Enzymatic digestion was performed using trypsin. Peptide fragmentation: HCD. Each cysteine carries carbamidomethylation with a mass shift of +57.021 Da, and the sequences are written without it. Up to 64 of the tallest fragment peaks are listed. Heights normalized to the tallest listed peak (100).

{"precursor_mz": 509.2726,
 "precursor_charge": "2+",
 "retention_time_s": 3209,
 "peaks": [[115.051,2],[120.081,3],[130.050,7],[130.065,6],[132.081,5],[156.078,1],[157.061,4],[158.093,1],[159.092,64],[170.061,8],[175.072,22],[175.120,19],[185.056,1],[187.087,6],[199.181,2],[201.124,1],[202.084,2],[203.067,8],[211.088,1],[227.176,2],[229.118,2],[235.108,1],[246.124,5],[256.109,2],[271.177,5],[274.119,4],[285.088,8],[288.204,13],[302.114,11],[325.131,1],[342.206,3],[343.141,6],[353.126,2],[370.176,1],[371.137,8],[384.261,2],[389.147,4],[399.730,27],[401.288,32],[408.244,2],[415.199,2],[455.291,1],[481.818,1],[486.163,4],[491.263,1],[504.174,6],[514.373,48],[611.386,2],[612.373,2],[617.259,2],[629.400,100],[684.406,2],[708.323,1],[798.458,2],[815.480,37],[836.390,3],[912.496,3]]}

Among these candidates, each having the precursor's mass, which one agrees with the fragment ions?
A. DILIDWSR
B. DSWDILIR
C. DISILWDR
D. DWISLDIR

Answer: B (DSWDILIR). How many b and y ions match? 4 for A, 11 for B, 2 for C and 4 for D.

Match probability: 0.99
Peak labels: y1 = 175.12, y2 = 288.20, y3 = 401.29, y4 = 514.37, y5 = 629.40, y6 = 815.48, y6²⁺ = 408.24, b2 = 203.07, b3 = 389.15, b4 = 504.17, b5 = 617.26, y1-NH3 = 158.09, y2-NH3 = 271.18, y3-NH3 = 384.26, y5-H2O = 611.39, y5-NH3 = 612.37, y6-NH3 = 798.46, y6-NH3²⁺ = 399.73, b2-H2O = 185.06, b3-H2O = 371.14, b4-H2O = 486.16, a2 = 175.07, internal-IL-CO = 199.18, internal-DI-CO = 201.12, internal-IL = 227.18, internal-DI = 229.12, internal-SW-CO = 246.12, internal-SW-H2O = 256.11, internal-SW = 274.12, internal-WD = 302.11, internal-DIL = 342.21, internal-WDI = 415.20, internal-DILI = 455.29, imm(W) = 159.09